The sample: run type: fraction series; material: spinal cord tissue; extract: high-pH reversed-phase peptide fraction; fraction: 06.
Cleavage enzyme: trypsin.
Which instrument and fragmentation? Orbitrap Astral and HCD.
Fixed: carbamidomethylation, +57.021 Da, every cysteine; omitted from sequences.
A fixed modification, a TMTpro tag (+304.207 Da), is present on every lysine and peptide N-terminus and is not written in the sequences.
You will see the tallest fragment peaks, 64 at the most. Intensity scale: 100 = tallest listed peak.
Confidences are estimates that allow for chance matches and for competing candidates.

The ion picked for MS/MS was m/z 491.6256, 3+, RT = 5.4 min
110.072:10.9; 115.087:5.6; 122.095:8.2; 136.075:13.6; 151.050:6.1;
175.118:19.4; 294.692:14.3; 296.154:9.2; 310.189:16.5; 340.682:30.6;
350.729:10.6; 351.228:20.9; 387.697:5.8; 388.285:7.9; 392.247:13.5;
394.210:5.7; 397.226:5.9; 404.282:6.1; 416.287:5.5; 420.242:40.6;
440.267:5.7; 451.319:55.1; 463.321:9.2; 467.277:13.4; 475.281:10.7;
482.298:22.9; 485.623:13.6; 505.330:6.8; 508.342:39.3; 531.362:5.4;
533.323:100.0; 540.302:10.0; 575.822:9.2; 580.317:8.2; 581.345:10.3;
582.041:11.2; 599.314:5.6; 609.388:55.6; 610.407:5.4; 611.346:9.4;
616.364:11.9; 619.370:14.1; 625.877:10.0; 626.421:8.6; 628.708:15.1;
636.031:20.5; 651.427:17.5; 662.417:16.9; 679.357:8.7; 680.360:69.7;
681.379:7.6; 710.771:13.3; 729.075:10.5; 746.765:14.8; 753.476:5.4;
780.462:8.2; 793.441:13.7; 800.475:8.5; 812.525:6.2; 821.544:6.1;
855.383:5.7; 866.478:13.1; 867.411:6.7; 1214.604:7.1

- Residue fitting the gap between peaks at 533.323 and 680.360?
  They sit 147.037 apart, and that matches methionine (M) with oxidation (residue mass 147.035).

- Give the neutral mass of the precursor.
  By the relation M = (m/z − 1.00728) × 3, M is 1471.855 Da.

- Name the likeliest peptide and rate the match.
  DIM[Oxidation]LATGK [0.99]

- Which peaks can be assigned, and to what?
  b2 at 533.32 | b3 at 680.36 | y3 at 609.39 | y1 at 451.32 | b1 at 420.24 | y2 at 508.34 | y4-H2O at 662.42 | b4 at 793.44 | p-H2O^3 at 485.62 | a1 at 392.25 | b3-CH4SO at 616.36 | a2 at 505.33

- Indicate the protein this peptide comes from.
  Fatty acid synthase (FASN, P49327), residues 1575 to 1582.

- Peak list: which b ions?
  b1, b2, b3 and b4.

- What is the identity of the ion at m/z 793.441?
  The peak at m/z 793.441 comes from b4, that is, the first 4 residues (DIML), charge 1+.